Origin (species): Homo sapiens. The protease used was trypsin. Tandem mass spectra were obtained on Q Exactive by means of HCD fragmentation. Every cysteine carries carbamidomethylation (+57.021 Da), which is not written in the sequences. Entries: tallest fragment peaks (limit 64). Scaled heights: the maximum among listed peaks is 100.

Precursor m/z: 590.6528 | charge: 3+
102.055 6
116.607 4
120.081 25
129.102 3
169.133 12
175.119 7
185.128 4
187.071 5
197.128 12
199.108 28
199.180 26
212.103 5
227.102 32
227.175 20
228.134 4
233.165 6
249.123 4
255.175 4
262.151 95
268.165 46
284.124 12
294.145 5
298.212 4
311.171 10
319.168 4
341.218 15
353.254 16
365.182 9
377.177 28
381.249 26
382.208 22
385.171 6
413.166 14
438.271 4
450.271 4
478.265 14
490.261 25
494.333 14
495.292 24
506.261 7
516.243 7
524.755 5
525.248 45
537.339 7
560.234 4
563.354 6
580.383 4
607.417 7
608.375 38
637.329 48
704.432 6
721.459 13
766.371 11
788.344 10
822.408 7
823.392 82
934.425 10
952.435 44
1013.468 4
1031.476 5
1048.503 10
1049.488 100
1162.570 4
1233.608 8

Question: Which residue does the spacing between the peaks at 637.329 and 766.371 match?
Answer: Peak-to-peak difference 129.042; matches glutamine (Q) with deamidation, residue mass 129.043.

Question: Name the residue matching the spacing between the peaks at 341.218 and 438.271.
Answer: Peak-to-peak difference 97.053; matches proline (P), residue mass 97.053.

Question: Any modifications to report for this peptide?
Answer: Yes. What should be reported: deamidation on Q11.

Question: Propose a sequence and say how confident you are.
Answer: ILNPVAIPEGQ[Deamidated]FIDSR, 99%

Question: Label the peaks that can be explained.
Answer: 175.119: y1, 262.151: y2, 377.177: y3, 490.261: y4, 637.329: y5, 319.168: y5^2, 766.371: y6, 823.392: y7, 952.435: y8, 1049.488: y9, 525.248: y9^2, 1162.570: y10, 1233.608: y11, 227.175: b2, 341.218: b3, 438.271: b4, 537.339: b5, 608.375: b6, 721.459: b7, 934.425: y8-H2O, 1031.476: y9-H2O, 516.243: y9-H2O^2, 704.432: b7-NH3, 199.180: a2, 580.383: a6, 169.133: int PV-CO, 185.128: int AI, 187.071: int EG, 197.128: int PV, 199.108: int PE-CO, 212.103: int NP, 227.102: int PE, 228.134: int LN, 268.165: int PVA, 284.124: int PEG, 311.171: int NPV, 381.249: int PVAI, 382.208: int NPVA, 413.166: int PEGQ[Deamidated], 560.234: int PEGQ[Deamidated]F, 102.055: imm. E, 120.081: imm. F

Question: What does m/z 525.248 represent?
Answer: m/z: 525.248 | Ion: y9^2 | Description: the last 9 residues (PEGQFIDSR), charge 2+

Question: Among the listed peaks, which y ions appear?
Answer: y1, y2, y3, y4, y5, y6, y7, y8, y9, y10 and y11.

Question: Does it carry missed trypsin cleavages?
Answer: Zero missed sites.

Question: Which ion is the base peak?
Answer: It is y9 at m/z 1049.488: the last 9 residues (PEGQFIDSR), charge 1+.